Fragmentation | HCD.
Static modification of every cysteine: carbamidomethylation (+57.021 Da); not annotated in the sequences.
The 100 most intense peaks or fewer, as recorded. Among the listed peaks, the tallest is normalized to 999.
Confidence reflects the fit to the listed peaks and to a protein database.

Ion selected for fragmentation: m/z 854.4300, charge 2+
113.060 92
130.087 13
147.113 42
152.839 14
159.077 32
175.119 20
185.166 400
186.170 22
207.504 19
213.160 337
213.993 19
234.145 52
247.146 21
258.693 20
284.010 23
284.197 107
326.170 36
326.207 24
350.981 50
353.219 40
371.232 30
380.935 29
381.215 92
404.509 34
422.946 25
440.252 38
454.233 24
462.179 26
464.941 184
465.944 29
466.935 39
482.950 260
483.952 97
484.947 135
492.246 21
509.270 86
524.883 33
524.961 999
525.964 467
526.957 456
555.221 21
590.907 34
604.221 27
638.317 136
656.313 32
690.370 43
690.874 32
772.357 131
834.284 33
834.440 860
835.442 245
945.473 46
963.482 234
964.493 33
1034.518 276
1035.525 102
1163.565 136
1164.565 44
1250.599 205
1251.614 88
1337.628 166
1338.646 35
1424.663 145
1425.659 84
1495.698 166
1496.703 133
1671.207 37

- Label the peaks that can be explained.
  y(1)-NH3	130.087
y(1)	147.113
int(AS)	159.077
a(2)	185.166
a(2) isotope	186.170
b(2)	213.160
y(2)	234.145
b(3)	284.197
int(EPV)	326.170
b(4)-H2O	353.219
b(4)	371.232
y(3)	381.215
b(5)-H2O	440.252
int(PVEQ)	454.233
y(4)-NH3	492.246
y(4)	509.270
y(5)	638.317
y(7)	834.440
y(7) isotope	835.442
y(8)-H2O	945.473
y(8)	963.482
y(8) isotope	964.493
y(9)	1034.518
y(9) isotope	1035.525
y(10)	1163.565
y(10) isotope	1164.565
y(11)	1250.599
y(12)	1337.628
y(13)	1424.663
y(13) isotope	1425.659
y(14)	1495.698
y(14) isotope	1496.703

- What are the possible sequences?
  LVASSSEAEPVEQFSK
Probability: 0.99

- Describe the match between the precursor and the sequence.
  Calc. m/z 854.4254, error +5.4 ppm.

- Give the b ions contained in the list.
  b2, b3 and b4.

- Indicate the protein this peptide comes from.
  Trafficking protein particle complex subunit 8 (TRAPPC8, Q9Y2L5), residues 150 to 165.